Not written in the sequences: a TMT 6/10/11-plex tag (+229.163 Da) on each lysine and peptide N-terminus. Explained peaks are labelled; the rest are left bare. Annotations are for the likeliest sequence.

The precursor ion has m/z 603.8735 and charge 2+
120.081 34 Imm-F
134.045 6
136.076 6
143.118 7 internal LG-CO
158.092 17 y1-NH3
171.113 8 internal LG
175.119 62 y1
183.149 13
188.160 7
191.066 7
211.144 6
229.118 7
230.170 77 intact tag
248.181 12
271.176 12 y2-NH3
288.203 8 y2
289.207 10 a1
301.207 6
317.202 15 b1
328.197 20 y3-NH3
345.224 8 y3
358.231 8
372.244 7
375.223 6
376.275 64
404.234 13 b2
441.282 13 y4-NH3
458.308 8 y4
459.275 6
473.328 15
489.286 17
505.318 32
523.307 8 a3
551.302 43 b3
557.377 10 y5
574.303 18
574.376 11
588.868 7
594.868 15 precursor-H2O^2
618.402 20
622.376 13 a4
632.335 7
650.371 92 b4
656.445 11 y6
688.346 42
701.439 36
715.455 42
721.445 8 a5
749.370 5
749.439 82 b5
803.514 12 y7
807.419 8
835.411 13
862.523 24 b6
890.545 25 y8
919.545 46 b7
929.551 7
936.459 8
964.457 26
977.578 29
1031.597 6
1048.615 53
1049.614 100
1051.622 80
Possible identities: {"SSFVVLGLR": 0.99}
Modifications: only the fixed ones | Chemical formula: C53[13C]4H96N13[15N]O14 | Precursor error: -0.9 ppm | Explained intensity: 49% | Organism: Drosophila melanogaster

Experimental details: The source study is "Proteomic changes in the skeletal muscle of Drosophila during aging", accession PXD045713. The sample comes from Drosophila melanogaster. Experimental condition: run type: fraction series; strain: w1118; material: thorax (skeletal muscle), male; mixed conditions: age 1 week and 8 weeks; fraction: 12. Protein digestion was performed with trypsin. The instrument in this experiment was Orbitrap Fusion; ions were fragmented by HCD.